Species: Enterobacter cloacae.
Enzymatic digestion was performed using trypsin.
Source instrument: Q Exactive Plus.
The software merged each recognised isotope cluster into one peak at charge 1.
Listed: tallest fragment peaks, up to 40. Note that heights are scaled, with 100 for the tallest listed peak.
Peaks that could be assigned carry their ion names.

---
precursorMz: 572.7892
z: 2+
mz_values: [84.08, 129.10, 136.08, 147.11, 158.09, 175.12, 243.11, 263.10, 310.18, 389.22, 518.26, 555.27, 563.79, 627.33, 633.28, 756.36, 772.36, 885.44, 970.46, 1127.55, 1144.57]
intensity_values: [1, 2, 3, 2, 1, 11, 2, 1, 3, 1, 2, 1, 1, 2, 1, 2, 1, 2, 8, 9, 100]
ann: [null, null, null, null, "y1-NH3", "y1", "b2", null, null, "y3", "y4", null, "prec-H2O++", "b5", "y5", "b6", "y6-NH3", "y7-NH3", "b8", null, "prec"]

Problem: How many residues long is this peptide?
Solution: It has 9 residues.

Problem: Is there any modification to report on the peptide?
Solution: Modifications to report: none.

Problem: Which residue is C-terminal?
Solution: R, that is, arginine.

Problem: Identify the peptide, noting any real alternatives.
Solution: NQLRDEVDR
Estimated confidence: 0.99